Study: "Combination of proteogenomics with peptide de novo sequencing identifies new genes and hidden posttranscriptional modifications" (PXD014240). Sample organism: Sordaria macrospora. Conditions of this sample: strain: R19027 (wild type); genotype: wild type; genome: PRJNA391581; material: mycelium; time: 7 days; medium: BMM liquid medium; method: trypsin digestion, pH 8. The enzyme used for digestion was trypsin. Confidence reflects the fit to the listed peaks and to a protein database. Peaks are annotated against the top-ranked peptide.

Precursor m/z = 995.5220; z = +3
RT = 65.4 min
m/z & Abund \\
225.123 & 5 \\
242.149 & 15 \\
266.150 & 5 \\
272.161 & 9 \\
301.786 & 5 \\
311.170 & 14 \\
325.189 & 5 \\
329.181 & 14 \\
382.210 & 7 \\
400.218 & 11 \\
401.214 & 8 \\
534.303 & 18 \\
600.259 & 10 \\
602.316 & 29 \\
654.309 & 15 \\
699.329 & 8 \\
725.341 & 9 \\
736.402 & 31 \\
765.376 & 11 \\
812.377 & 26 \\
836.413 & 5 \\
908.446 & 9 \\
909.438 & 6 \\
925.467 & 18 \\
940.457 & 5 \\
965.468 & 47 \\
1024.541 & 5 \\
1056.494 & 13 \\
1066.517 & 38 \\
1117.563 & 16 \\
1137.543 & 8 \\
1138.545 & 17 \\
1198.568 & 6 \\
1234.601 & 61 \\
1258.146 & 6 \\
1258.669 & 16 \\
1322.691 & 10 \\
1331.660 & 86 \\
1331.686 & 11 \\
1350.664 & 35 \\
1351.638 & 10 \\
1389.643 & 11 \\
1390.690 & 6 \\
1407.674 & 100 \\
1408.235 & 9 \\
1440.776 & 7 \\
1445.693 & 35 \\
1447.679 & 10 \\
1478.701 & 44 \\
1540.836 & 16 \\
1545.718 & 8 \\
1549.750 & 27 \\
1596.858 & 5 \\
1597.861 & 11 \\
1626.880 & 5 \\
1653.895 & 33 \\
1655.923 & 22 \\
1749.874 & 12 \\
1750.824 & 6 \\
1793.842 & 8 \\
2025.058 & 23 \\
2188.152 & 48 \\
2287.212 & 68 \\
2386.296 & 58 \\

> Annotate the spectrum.
internal PPA 266.15, internal VGGP 311.17, y4 534.30, b6 600.26, b7 699.33, y6 736.40, y8 908.45, y9 965.47, y10 1066.52, b10 1117.56, y11 1137.54, y12 1234.60, y13 1331.66, b13 1440.78, y15 1445.69, b15 1596.86, b16 1653.90

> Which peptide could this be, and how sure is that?
AVGDQEVVYRPLIVGGPPATGGDTTPVYR
Posterior probability: 0.99
Could also be: none close

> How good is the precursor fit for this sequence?
Theoretical m/z 995.5207; mass error +1.3 ppm.

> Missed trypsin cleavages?
None present.